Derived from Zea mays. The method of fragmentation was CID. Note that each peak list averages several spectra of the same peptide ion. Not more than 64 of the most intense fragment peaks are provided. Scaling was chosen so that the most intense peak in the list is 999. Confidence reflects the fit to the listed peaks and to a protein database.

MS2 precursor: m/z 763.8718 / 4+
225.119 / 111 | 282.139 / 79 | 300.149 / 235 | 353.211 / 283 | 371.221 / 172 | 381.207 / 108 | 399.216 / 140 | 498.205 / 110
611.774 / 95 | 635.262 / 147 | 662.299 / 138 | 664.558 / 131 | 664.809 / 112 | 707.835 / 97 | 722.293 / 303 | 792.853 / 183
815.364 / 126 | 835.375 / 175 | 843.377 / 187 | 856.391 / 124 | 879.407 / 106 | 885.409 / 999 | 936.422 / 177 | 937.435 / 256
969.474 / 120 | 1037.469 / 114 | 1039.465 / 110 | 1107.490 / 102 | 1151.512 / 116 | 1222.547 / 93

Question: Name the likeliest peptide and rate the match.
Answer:
#1 ELGVPIVMHDYLTGGFTANTTLSHYC(+57.02)R (prob. 99%)

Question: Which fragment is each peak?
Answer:
* 885.41 = y23+++
* 722.29 = y5
* 937.44 = y25+++
* 300.15 = b3
* 843.38 = y15++
* 792.85 = y14++
* 936.42 = y7
* 835.38 = y6
* 371.22 = a4
* 635.26 = y4
* 399.22 = b4
* 662.30 = y11++
* 815.36 = y21+++
* 1151.51 = y9
* 1037.47 = y8
* 225.12 = b2-H2O
* 498.21 = y3
* 381.21 = b4-H2O
* 1107.49 = y19++
* 611.77 = y10++
* 1222.55 = y10
* 282.14 = b3-H2O

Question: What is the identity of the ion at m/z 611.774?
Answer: The signal at m/z 611.774 is annotated y10++: the last 10 residues (ANTTLSHYCR), charge 2+.